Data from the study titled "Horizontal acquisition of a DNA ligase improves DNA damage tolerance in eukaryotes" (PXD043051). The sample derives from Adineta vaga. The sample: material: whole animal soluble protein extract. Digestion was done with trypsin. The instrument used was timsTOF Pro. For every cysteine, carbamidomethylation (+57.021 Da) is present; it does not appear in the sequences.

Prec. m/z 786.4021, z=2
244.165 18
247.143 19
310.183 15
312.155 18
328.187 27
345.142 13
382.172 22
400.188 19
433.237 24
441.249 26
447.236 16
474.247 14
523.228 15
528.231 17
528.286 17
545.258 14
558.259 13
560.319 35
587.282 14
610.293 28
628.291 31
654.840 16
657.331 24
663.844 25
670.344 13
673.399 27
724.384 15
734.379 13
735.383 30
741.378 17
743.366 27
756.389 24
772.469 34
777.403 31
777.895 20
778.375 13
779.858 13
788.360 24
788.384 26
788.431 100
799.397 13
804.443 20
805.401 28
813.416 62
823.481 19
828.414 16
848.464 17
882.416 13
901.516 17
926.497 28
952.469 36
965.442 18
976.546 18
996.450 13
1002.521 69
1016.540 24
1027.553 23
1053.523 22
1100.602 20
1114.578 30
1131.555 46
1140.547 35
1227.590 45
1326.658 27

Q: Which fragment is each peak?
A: y4 (528.29); y5 +E (657.33); y6 +V (756.39); y7 +G (813.42); y8 +I (926.50); y9 +T (1027.55); y10 +S (1114.58); b5 (545.26); y12-17 (1326.66); y12-17^2+ (663.84); b3-18 (312.16); b5-17 (528.23); b6-18 (628.29); b7-18 (741.38); b8-17 (799.40); p-18^2+ (777.40); p-17^2+ (777.90); int DTQ (345.14)

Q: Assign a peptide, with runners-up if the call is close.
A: {"LDTQSTIGVEFAYK": 0.99}

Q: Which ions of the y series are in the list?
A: y4, y5, y6, y7, y8, y9 and y10.

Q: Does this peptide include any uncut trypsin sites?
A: Missed cleavages: none.